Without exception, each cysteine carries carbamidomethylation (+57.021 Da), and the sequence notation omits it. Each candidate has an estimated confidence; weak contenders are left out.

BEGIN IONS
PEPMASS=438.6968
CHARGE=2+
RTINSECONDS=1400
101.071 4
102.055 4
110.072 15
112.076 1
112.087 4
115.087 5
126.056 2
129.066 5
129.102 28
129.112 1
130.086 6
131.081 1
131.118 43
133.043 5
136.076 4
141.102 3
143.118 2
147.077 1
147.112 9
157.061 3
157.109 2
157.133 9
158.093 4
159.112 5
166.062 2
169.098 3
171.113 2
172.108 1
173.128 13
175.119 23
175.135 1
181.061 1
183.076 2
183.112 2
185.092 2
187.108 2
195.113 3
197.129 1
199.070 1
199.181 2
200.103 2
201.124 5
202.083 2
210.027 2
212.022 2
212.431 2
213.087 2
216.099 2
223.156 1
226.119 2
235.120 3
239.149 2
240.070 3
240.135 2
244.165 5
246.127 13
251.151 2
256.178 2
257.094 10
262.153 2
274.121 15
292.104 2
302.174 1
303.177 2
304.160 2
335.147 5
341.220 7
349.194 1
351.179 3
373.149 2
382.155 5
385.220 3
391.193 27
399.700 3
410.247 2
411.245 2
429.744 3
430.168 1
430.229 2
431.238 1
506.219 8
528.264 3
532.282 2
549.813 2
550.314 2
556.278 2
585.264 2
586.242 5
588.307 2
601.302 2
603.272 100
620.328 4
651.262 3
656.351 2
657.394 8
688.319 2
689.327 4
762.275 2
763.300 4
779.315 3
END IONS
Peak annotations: 175.119 y1; 304.160 y2; 391.193 y3; 506.219 y4; 603.272 y5; 763.300 y6; 382.155 y6^2; 274.121 b2; 157.109 y1-H2O; 158.093 y1-NH3; 585.264 y5-H2O; 586.242 y5-NH3; 373.149 y6-H2O^2; 246.127 a2; 102.055 Imm-E; 112.087 Imm-R-NH3; 129.112 Imm-R; 133.043 Imm-C(cam)
Peptide call: LCPDSER
Confidence: secure
Close rivals: -
Modifications: only the fixed ones | Chemical formula: C34H57N11O14S | Precursor mass error: -1.9 ppm | Bonds covered: 6 of 6 | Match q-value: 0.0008 | Protein match: Arf-GAP with coiled-coil, ANK repeat and PH domain-containing protein 1 (Acap1, Q8K2H4) | Order not shown by the fragments: none

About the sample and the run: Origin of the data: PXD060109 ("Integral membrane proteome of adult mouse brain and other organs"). Sample species: Mus musculus. Sample details: genotype: wild type; material: spleen; extract: integral membrane fraction (carbonate-extracted); time: adult. The peptides result from digestion with trypsin.